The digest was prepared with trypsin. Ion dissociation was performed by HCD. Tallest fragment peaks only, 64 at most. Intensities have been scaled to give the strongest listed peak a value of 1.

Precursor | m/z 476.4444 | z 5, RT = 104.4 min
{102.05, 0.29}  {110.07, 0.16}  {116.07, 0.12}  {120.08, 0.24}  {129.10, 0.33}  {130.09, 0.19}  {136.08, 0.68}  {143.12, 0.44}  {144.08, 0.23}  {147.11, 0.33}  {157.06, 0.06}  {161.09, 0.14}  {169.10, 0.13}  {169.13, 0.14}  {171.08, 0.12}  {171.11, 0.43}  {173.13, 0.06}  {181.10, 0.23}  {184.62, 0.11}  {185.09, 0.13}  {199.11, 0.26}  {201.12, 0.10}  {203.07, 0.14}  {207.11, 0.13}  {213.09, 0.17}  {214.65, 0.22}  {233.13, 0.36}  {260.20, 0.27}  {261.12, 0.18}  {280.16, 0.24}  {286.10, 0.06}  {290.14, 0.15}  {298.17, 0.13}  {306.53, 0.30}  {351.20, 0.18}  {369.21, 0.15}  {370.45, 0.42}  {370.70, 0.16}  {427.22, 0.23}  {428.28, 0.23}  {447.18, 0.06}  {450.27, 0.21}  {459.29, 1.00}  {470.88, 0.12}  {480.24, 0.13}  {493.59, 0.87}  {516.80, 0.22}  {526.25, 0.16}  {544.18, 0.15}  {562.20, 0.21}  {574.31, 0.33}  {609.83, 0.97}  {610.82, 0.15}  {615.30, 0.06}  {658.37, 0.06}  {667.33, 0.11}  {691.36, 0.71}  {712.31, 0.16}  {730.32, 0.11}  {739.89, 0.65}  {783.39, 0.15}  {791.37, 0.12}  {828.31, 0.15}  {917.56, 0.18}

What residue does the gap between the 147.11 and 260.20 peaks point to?
The step is 113.09; leucine or isoleucine (L/I) has residue mass 113.08 and matches it.

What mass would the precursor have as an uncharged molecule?
Neutral mass = 5 × (m/z − 1.00728) = 2377.186 Da.

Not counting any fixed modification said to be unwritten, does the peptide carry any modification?
No, none to report.

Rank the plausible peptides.
1. VAPTVETSDPYADDPVRHPALK (prob. 0.99)

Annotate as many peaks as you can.
y8^2+ at 459.29 | y11^2+ at 609.83 | y13^3+ at 493.59 | y12^2+ at 691.36 | imm Y at 136.08 | y13^2+ at 739.89 | a2 at 143.12 | b2 at 171.11 | int. PY-CO at 233.13 | y10^2+ at 574.31 | y1-H2O at 129.10 | y1 at 147.11 | y8^3+ at 306.53 | imm E at 102.05 | y2 at 260.20 | int. PT at 199.11 | int. PTV-H2O at 280.16 | int. PTVE at 427.22 | int. PT-H2O at 181.10 | y4 at 428.28 | y9^2+ at 516.80 | y4^2+ at 214.65 | b5-H2O at 450.27 | y1-NH3 at 130.09 | int. PY at 261.12 | b4-H2O at 351.20 | y8 at 917.56 | int. DP at 213.09 | imm H at 110.07 | b4 at 369.21 | int. SD at 203.07 | int. PTV at 298.17 | int. AP at 169.10 | int. DP-CO at 185.09 | int. TV at 201.12 | int. PVRHPA at 658.37 | int. DPYA at 447.18 | int. TV-CO at 173.13

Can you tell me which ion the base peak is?
Peak m/z 459.29 -> y8^2+: the last 8 residues (PVRHPALK), charge 2+.